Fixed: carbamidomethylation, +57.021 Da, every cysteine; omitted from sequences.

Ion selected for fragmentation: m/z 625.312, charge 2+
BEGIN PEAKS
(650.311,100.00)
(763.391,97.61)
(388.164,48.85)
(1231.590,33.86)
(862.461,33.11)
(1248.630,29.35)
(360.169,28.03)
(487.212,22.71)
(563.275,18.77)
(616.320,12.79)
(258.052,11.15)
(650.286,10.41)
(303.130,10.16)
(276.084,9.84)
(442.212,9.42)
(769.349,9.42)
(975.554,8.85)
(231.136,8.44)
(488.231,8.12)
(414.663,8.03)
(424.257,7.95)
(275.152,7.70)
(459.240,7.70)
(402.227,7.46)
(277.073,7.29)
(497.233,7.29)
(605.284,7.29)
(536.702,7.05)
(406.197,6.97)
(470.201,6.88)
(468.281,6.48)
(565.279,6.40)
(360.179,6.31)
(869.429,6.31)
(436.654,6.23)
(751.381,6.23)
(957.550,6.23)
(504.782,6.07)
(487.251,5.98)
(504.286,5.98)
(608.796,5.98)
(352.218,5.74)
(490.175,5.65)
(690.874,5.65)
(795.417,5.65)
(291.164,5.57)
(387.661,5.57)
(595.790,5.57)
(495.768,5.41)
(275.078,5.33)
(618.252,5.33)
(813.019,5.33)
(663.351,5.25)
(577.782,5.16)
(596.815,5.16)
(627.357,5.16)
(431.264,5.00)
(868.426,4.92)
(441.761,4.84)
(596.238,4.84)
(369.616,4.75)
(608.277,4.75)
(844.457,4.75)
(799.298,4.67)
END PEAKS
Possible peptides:
1) CNLVISGGTGSGK - 50%
2) CNIVISGGTGSGK - 50%
The sequence fits with Ile and with Leu.
Fragment assignments under the best match:
258.05: b2-NH3
275.08: b2
291.16: y3
303.13: int(SGGT)
360.17: a3
388.16: b3
470.20: b4-NH3
563.28: y7
650.31: y8
763.39: y9
844.46: y10-H2O
862.46: y10
957.55: y11-H2O
975.55: y11

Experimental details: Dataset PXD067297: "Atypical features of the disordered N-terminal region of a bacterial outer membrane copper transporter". Sample species: Caulobacter vibrioides NA1000. Recorded for this sample: strain: NA1000; medium: PYE. The protease here was trypsin. Analysis was carried out on timsTOF Pro.